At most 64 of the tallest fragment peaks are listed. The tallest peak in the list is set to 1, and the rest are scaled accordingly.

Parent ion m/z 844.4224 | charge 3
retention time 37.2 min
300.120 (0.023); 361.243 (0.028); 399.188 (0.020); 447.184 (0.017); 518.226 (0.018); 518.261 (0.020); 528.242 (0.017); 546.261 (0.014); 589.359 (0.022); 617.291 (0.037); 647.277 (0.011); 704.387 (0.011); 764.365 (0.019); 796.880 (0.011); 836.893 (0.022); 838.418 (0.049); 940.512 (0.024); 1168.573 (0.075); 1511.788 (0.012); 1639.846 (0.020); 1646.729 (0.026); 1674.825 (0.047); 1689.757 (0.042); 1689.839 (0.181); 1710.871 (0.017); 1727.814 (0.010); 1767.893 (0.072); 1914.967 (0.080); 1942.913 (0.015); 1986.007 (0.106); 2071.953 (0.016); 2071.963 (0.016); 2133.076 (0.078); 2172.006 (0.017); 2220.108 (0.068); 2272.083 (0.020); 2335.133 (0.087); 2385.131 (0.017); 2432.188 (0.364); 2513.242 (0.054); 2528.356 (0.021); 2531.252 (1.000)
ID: VPDSFAFGAQSVGRGDHVDLDTLK (firm, 99%)
Mods: none; Formula: C111H171N31O37; Share of listed intensity explained: 80%; Cleavages seen: 16 of 23; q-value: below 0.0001; Species: Caulobacter vibrioides; Order not fixed by the main ion series: S11-D16, H17-V18, L20-D21
Marked peaks: y3 361.24, y5 589.36, y6 704.39, y8 940.51, y14 1511.79, y15 1639.85, y16 1710.87, y17 1767.89, y18 1914.97, y19 1986.01, y20 2133.08, y21 2220.11, y22 2335.13, y23 2432.19, b4 399.19, b5 546.26, b6 617.29, b7 764.37, b19 1942.91, b22 2272.08, b23 2385.13, b5-H2O 528.24, a5 518.26, precursor-H2O+++ 838.42, precursor 2531.25, int PDS 300.12, int PDSFA 518.23

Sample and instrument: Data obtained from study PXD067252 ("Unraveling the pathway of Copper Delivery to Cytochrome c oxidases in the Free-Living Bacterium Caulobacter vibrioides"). The sample was obtained from Caulobacter vibrioides NA1000. Proteolytic enzyme: trypsin. Instrument used: timsTOF Pro.